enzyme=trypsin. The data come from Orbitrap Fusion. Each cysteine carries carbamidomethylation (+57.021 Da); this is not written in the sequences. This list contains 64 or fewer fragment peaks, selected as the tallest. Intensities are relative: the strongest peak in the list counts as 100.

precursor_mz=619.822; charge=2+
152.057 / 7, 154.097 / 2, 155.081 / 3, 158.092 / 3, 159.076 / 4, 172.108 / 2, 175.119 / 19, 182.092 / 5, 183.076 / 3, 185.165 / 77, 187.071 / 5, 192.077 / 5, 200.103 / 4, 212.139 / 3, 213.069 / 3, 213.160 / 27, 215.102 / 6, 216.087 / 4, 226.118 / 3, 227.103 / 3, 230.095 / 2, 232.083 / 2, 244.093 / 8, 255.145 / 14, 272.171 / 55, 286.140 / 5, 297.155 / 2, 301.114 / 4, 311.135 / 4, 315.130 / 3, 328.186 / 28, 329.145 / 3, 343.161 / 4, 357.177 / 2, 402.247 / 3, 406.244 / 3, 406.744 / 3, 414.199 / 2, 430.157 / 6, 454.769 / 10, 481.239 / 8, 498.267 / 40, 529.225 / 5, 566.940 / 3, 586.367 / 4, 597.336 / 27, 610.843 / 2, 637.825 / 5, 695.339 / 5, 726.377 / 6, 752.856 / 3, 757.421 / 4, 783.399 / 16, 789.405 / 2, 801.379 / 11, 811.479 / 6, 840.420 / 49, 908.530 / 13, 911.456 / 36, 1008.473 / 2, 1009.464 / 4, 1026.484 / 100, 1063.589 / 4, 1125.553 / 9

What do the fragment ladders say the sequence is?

The precursor at m/z 619.822, charge 2+, has a neutral mass of 1237.629 Da.

Stepping through the y ions from the C-terminus, beginning from water plus a proton (19.018):
y1 175.119: +156.101 = R
y2 272.171: +97.052 = P
y4 498.267: +226.096 = a gap that fits E + P (order open)
y5 597.336: +99.069 = V
y6 726.377: +129.041 = E
y7 783.399: +57.022 = G
y8 840.420: +57.021 = G
y9 911.456: +71.036 = A
y10 1026.484: +115.028 = D
y11 1125.553: +99.069 = V
From the last y ion to the intact peptide (MH+): 113.08 = L/I

The b ions, taken from the N-terminus, build up from a proton (1.007):
b2 213.160: +212.153 = a gap that fits L/I + V (order open)
b3 328.186: +115.026 = D

Reading, N- to C-terminus: LVDAGGEV<226.096>PR (unresolved stretches are given as masses). Leu and Ile weigh the same, so both are written L.

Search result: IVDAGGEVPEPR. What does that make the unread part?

Gap 226.096 -> PE (226.095)
Whole peptide: calculated 1237.630 Da, measured 1237.629.

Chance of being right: 0.99
Explained peaks:
158.092	y1-17
159.076	internal DA-28
175.119	y1
185.165	a2
187.071	internal DA
213.160	b2
215.102	internal VD
227.103	internal PE
244.093	internal DAG
255.145	y2-17
272.171	y2
286.140	internal VDA
301.114	internal DAGG
315.130	internal AGGE
328.186	b3
343.161	internal VDAG
481.239	y4-17
498.267	y4
597.336	y5
726.377	y6
783.399	y7
840.420	y8
911.456	y9
1008.473	y10-18
1009.464	y10-17
1026.484	y10
1125.553	y11
Probable co-eluting peptide: QAEPPQAIINR (2+, m/z 618.84): b2 200.103, b3 329.145, y3 402.247, y5 586.367, y7 811.479, y8 908.530